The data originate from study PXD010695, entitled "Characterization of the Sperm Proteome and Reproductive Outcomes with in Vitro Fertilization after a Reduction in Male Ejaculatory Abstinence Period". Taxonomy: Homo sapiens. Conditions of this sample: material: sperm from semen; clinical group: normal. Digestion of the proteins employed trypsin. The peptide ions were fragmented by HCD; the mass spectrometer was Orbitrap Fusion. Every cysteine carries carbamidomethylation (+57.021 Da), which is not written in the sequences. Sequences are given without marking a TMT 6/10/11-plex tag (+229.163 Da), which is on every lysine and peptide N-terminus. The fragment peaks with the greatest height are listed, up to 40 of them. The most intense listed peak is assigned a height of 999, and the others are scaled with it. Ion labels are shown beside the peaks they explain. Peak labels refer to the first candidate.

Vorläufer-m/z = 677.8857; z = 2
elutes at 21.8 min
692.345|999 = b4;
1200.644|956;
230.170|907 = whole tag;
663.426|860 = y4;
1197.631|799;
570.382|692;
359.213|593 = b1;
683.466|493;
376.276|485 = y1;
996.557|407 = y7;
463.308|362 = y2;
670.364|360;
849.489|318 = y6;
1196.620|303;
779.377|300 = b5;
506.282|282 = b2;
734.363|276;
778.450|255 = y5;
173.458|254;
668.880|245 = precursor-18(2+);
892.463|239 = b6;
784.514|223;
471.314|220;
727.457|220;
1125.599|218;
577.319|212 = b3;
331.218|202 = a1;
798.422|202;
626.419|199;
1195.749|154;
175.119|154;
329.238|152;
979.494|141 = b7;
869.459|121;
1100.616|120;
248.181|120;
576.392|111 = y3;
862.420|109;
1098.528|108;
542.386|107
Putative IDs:
  EFADSISK | 0.99
Formula: C55[13C]8H101N11[15N]2O19
Calculated mass: 1353.7546 Da
Precursor mass error: +1.7 ppm
Share of listed intensity explained: 51%
Bond coverage: 7 of 7
Taxon: Homo sapiens